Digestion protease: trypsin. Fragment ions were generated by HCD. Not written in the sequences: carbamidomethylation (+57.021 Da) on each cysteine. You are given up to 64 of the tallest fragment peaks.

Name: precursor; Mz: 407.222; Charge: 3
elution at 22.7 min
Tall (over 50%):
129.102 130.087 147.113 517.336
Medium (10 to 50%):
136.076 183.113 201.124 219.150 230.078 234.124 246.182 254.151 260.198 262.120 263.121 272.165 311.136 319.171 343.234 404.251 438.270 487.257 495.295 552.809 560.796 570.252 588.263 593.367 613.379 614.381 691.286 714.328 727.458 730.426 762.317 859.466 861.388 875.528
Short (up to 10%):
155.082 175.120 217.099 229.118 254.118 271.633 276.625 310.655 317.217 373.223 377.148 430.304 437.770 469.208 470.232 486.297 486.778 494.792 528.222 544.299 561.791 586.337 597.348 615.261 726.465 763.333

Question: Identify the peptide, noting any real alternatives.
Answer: {"VFNEHYAVIK": "99%"}

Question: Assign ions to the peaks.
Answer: y1-18 = 129.102, y1-17 = 130.087, Y immonium = 136.076, y1 = 147.113, a2 = 219.150, y2 = 260.198, y4 = 430.304, y8^2 = 487.257, int. FNEH = 528.222, y9^2 = 560.796, y5 = 593.367, y6 = 730.426, y7 = 859.466, b7 = 861.388